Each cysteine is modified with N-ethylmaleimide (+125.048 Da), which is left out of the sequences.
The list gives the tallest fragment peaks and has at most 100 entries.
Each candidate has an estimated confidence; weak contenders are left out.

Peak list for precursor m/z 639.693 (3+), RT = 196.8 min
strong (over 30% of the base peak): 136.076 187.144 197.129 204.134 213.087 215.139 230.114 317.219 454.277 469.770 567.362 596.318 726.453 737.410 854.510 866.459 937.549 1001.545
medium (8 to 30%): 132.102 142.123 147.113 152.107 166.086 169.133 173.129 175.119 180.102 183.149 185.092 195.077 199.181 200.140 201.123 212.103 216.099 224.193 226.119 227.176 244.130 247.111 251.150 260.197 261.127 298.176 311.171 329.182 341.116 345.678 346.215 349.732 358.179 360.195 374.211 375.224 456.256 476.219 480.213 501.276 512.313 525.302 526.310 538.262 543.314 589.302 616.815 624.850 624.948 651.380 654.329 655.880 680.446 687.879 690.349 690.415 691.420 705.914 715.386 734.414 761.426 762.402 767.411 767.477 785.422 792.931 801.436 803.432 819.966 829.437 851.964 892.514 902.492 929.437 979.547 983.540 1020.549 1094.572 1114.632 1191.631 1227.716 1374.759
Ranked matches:
1) LTTQVM[+15.9949]LIM[+15.9949]SSILHLGK (0.99)
Mods: oxidation on M6 and oxidation on M9
Chemical formula: C84H149N21O25S2
Calculated monoisotopic mass: 1916.0475 Da
Share of listed intensity explained: 58%
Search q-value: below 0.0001
Protein match: Coatomer subunit beta (betaCOP, P45437)
Order taken from the database: none
Interpreted peaks:
  147.113 y1
  173.129 int SI-CO
  187.144 a2
  197.129 b2-H2O
  199.181 int LI-CO
  201.123 int SI
  204.134 y2
  212.103 int TQ-H2O
  215.139 b2
  227.176 int LI
  230.114 int TQ
  247.111 int VM[+15.9949]
  251.150 int LH
  261.127 int M[+15.9949]L
  298.176 b3-H2O
  311.171 int TQV-H2O
  317.219 y3
  329.182 int TQV
  360.195 int VM[+15.9949]L
  374.211 int M[+15.9949]LI
  454.277 y4
  476.219 int TQVM[+15.9949]
  501.276 y9²⁺
  525.302 b5-H2O
  543.314 b5
  567.362 y5
  655.880 y12-CH4SO²⁺
  680.446 y6
  687.879 y12²⁺
  690.349 b6
  737.410 y13²⁺
  767.477 y7
  785.422 b7-H2O
  792.931 y14-NH3²⁺
  801.436 y14²⁺
  803.432 b7
  819.966 y15-CH4SO²⁺
  851.964 y15²⁺
  854.510 y8
  902.492 y16²⁺
  937.549 y9-CH4SO
  983.540 y9-H2O
  1001.545 y9
  1114.632 y10
  1227.716 y11
  1374.759 y12

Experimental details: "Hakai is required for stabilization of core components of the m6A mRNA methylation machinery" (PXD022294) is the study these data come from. The sample comes from Drosophila melanogaster. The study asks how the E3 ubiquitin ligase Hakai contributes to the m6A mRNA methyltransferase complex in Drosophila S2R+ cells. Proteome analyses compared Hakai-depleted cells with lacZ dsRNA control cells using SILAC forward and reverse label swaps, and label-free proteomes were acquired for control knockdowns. Experimental condition: strain: S2R+; material: cells; genotype: control knockdown (lacZ dsRNA). Proteolysis: trypsin. Acquired on Q Exactive Plus with HCD.